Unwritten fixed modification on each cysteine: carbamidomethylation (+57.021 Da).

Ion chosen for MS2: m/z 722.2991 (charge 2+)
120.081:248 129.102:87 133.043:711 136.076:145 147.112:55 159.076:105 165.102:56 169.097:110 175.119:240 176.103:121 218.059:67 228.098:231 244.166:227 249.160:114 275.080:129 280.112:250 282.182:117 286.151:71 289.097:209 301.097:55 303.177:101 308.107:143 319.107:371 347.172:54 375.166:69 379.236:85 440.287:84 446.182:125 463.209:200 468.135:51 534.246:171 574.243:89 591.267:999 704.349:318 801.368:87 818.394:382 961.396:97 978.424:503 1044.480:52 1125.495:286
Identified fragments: y5 (591.267), imm(C(cam)) (133.043), y8 (978.424), y7 (818.394), b3 (319.107), y6 (704.349), y9 (1125.495), int(CF-28) (280.112), imm(F) (120.081), y1 (175.119), int(CQ) (289.097), y3 (463.209), y4 (534.246), int(CF) (308.107), int(CN) (275.080), y3-17 (446.182), b2 (159.076), y2 (303.177), y8-17 (961.396), y5-17 (574.243), y7-17 (801.368), y2-17 (286.151), int(GC) (218.059), b3-18 (301.097), int(CFC) (468.135)
Top candidate: TGCFCNLGACQR
Posterior probability: 99%
Other contenders: none in contention
PTMs: only the fixed ones | Chemical formula: C56H90N20O19S3 | Precursor error: -1.2 ppm | Share of listed intensity explained: 79% | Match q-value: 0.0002 | Taxon: Mus musculus | Precursor neutral mass: 1442.584 Da

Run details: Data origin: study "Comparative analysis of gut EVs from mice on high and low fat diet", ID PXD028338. The biological material was derived from Mus musculus. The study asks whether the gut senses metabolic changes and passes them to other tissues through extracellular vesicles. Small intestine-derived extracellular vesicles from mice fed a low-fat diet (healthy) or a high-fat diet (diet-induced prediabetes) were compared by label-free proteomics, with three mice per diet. Experimental condition: material: small intestine-derived extracellular vesicles; treatment: high-fat diet; extract: ultracentrifugation and sucrose cushion EV pellet. The proteins had been digested by trypsin. Acquisition instrument: Q Exactive HF.